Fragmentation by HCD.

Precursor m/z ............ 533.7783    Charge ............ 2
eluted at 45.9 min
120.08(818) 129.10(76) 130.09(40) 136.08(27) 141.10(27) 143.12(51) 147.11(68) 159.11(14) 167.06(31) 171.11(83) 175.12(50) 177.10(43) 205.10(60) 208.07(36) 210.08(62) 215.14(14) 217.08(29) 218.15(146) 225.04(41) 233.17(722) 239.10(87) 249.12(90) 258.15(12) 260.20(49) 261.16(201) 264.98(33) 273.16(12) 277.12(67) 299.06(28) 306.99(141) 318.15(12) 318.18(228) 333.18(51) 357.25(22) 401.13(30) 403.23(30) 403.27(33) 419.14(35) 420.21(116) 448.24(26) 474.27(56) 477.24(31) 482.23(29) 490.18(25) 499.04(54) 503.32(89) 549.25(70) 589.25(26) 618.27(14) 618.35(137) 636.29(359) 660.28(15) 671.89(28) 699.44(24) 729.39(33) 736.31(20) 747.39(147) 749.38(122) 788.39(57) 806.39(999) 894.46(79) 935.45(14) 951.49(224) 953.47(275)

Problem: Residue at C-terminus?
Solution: The residue is lysine (K).

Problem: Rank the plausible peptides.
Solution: LFGLSESDAK 99%

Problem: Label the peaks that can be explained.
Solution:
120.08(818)[F immonium] 129.10(76)[y1-H2O] 130.09(40)[y1-NH3] 136.08(27)[?] 141.10(27)[?] 143.12(51)[int GL-CO] 147.11(68)[y1] 159.11(14)[?] 167.06(31)[?] 171.11(83)[int GL] 175.12(50)[?] 177.10(43)[int FG-CO] 205.10(60)[int FG] 208.07(36)[?] 210.08(62)[?] 215.14(14)[?] 217.08(29)[int SE] 218.15(146)[y2] 225.04(41)[?] 233.17(722)[a2] 239.10(87)[?] 249.12(90)[?] 258.15(12)[int GLS] 260.20(49)[?] 261.16(201)[b2] 264.98(33)[?] 273.16(12)[?] 277.12(67)[?] 299.06(28)[?] 306.99(141)[?] 318.15(12)[?] 318.18(228)[b3] 333.18(51)[y3] 357.25(22)[?] 401.13(30)[?] 403.23(30)[?] 403.27(33)[?] 419.14(35)[int SESD] 420.21(116)[y4] 448.24(26)[?] 474.27(56)[?] 477.24(31)[y9^2+] 482.23(29)[?] 490.18(25)[?] 499.04(54)[?] 503.32(89)[?] 549.25(70)[y5] 589.25(26)[?] 618.27(14)[y6-H2O] 618.35(137)[?] 636.29(359)[y6] 660.28(15)[?] 671.89(28)[?] 699.44(24)[?] 729.39(33)[?] 736.31(20)[?] 747.39(147)[?] 749.38(122)[y7] 788.39(57)[y8-H2O] 806.39(999)[y8] 894.46(79)[?] 935.45(14)[y9-H2O] 951.49(224)[?] 953.47(275)[y9]

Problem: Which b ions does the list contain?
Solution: b2 and b3.

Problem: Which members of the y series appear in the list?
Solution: y1, y2, y3, y4, y5, y6, y7, y8 and y9.

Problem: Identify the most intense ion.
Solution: It is y8 at m/z 806.39: the last 8 residues (GLSESDAK), charge 1+.